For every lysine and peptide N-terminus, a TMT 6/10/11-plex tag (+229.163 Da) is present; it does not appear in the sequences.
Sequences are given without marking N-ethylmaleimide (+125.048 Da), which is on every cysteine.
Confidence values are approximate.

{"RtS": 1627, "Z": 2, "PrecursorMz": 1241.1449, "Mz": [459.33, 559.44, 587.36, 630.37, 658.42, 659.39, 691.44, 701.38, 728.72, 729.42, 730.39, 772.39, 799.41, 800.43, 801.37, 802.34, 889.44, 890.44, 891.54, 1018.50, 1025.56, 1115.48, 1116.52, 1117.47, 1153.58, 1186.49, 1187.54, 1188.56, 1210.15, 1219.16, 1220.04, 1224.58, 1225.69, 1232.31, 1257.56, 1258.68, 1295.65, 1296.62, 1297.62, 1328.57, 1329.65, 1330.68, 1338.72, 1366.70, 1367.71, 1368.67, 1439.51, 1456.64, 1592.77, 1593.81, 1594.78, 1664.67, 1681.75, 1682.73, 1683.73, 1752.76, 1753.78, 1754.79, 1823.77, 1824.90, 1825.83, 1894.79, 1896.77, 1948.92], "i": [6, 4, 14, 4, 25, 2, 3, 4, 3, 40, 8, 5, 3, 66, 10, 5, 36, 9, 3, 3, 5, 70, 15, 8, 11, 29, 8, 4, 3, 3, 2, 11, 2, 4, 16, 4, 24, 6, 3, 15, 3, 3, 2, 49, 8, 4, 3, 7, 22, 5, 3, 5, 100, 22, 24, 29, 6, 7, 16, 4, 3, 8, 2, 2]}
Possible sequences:
1. TQQAAAPQQAAAPEPTSAFNPR	99%
Modified residues: only the fixed ones
Formula: C104[13C]4H170N31[15N]O35
Theoretical neutral mass: 2480.2611 Da
Precursor mass error: +5.7 ppm
Explained intensity: 90%
Cleavages seen: 14 of 21
Neutral mass: 2480.275 Da
Peak labels: 459.33 [b2], 559.44 [a3], 587.36 [b3], 630.37 [a4], 658.42 [b4], 659.39 [b4+i], 691.44 [y6], 701.38 [a5], 728.72 [y14^2], 729.42 [b5], 730.39 [b5+i], 772.39 [a6], 800.43 [b6], 801.37 [b6+i], 889.44 [y8], 890.44 [y8+i], 1018.50 [y9], 1025.56 [b8], 1115.48 [y10], 1116.52 [y10+i], 1153.58 [b9], 1186.49 [y11], 1187.54 [y11+i], 1224.58 [b10], 1225.69 [b10+i], 1232.31 [p-H2O^2], 1257.56 [y12], 1258.68 [y12+i], 1295.65 [b11], 1296.62 [b11+i], 1328.57 [y13], 1329.65 [y13+i], 1338.72 [a12], 1366.70 [b12], 1367.71 [b12+i], 1456.64 [y14], 1592.77 [b14], 1593.81 [b14+i], 1664.67 [y16-NH3], 1681.75 [y16], 1682.73 [y16+i], 1752.76 [y17], 1753.78 [y17+i], 1823.77 [y18], 1824.90 [y18+i], 1894.79 [y19], 1948.92 [b18]

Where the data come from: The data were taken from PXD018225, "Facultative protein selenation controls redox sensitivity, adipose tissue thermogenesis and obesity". Biological source: Mus musculus. Proteolysis: trypsin. The instrument was LTQ Orbitrap Velos, and the fragmentation method was CID. Fragment masses are of low resolution, good to about 0.5 m/z.